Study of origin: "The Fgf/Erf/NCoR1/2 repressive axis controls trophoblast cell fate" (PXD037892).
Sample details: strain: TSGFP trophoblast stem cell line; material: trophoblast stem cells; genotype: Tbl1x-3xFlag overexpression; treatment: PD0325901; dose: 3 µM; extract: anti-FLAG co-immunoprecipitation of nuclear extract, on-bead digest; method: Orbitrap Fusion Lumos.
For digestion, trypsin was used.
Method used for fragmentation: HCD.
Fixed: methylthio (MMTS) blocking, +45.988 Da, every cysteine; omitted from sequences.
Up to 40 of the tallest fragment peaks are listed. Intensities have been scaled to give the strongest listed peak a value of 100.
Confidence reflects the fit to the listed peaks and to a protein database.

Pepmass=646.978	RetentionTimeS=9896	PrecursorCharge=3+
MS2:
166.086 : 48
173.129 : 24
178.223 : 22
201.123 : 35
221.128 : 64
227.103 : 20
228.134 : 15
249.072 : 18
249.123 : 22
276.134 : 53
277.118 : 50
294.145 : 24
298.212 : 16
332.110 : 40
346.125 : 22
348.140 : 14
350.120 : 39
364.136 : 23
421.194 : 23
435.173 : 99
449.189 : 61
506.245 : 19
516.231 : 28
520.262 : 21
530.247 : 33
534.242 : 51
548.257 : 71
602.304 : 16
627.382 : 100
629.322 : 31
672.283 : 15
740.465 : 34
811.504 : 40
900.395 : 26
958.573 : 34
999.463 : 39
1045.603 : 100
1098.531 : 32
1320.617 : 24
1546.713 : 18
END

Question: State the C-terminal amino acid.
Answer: Phenylalanine, i.e. F.

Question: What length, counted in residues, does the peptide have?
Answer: 17 amino acid residues.

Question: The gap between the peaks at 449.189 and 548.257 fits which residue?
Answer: gap=99.068; residue=valine (V); residue mass=99.068

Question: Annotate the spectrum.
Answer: 166.09: y1, 294.15: y2, 201.12: b2, 350.12: b3, 449.19: b4, 548.26: b5, 1320.62: b12, 1546.71: b14, 276.13: y2-H2O, 277.12: y2-NH3, 332.11: b3-H2O, 530.25: b5-H2O, 173.13: a2, 421.19: a4, 520.26: a5, 298.21: internal VVV, 348.14: internal CVV

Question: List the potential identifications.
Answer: VTCVVVDISKDDPEVQF - 99%

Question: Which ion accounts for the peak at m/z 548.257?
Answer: The ion b5 gives the peak at m/z 548.257; it corresponds to the first 5 residues (VTCVV), charge 1+.

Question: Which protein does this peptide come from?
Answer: Ig gamma-1 chain C region, membrane-bound form (Ighg1, P01869), residues 136 to 152; it is shared, with other genes numbering 4.

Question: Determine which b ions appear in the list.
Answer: b2, b3, b4, b5, b12 and b14.

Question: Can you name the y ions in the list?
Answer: y1 and y2.